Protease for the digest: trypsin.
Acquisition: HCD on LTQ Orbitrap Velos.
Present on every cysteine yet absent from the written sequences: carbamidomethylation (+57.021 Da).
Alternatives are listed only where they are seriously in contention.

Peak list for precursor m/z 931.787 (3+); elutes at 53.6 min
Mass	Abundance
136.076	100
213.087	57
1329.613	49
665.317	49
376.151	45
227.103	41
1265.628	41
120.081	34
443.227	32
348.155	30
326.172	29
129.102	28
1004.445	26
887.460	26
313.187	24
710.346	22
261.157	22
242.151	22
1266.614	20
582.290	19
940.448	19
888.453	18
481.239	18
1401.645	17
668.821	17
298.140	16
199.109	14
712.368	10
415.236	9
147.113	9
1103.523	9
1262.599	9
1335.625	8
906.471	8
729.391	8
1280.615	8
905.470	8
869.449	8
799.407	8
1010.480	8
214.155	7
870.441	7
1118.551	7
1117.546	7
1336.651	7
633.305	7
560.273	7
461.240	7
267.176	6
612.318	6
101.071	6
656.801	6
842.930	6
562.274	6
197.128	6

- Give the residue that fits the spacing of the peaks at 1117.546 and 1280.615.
  The gap comes to 163.069. The residue that fits is tyrosine (Y), residue mass 163.063.

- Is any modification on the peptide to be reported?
  Yes: oxidation on M19.

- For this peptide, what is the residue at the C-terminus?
  Residue: lysine (K).

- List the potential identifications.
  QLAFSTVGTPDYIAPEVFM[Oxidation]QTGYNK
ID confidence: almost certain, 99%

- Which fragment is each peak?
  a1 101.071
imm F 120.081
y1-H2O 129.102
imm Y 136.076
y1 147.113
int TP 199.109
int PD 213.087
a2 214.155
int PE 227.103
b2 242.151
y2 261.157
int APE 298.140
b3 313.187
int PEV 326.172
int PDY 376.151
b4-NH3 443.227
y4 481.239
int PDYIA 560.273
y5 582.290
y11-NH3++ 656.801
y11++ 665.317
y6 710.346
b7-H2O 729.391
b9-H2O 887.460
b9-NH3 888.453
b9 905.470
b9 M+1 906.471
y8-CH4SO 940.448
y8 1004.445
y9 1103.523
b11 1117.546
b11 M+1 1118.551
b12-H2O 1262.599
b12 1280.615
y11 1329.613
y12-CH4SO 1336.651

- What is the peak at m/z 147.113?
  m/z 147.113 corresponds to y1, i.e. the last residue (K), charge 1+.